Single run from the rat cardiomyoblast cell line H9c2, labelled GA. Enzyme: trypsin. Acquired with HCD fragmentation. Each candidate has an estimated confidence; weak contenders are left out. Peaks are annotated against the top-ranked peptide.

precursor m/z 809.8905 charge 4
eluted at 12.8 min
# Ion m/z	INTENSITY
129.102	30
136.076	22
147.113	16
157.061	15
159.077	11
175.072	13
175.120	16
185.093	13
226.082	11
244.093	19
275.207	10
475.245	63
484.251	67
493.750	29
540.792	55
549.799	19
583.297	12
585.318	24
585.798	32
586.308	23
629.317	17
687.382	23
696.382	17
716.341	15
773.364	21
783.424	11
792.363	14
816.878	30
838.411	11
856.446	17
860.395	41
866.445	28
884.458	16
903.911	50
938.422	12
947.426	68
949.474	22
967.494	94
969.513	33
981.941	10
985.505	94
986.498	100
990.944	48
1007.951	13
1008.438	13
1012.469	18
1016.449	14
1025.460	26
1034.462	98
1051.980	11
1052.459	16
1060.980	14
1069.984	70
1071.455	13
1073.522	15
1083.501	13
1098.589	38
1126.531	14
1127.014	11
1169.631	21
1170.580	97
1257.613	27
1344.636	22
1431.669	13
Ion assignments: 129.102 -> y1-H2O | 147.113 -> y1 | 157.061 -> int(SS-H2O) | 159.077 -> int(AS) | 175.072 -> int(SS) | 185.093 -> int(PS) | 275.207 -> y2 | 493.750 -> y9 2+ | 583.297 -> int(PGPSLM) | 585.798 -> y11 2+ | 629.317 -> y12 2+ | 687.382 -> y6 | 696.382 -> b7 | 716.341 -> y14 2+ | 773.364 -> y15 2+ | 816.878 -> y16 2+ | 860.395 -> y17 2+ | 866.445 -> b9-H2O | 884.458 -> b9 | 903.911 -> y18 2+ | 938.422 -> y19-H2O 2+ | 947.426 -> y19 2+ | 967.494 -> b10-H2O | 981.941 -> y20-H2O 2+ | 985.505 -> b10 | 986.498 -> y9 | 990.944 -> y20 2+ | 1025.460 -> y21-H2O 2+ | 1034.462 -> y21 2+ | 1060.980 -> y22-H2O 2+ | 1069.984 -> y22 2+ | 1073.522 -> y10 | 1098.589 -> b11 | 1126.531 -> y23 2+ | 1169.631 -> b12 | 1170.580 -> y11 | 1257.613 -> y12 | 1344.636 -> y13 | 1431.669 -> y14
Peptide call: LPGPSLMSTTLASSSSSSNSSSPSPSDTSSHKK
ID confidence: 98%
Molecular formula: C131H218N38O55S | Matched intensity: 71% | Backbone bonds with an ion: 20 of 32 | Order taken from the database: L1-M7, S8-T9, P25-D27, T28-H31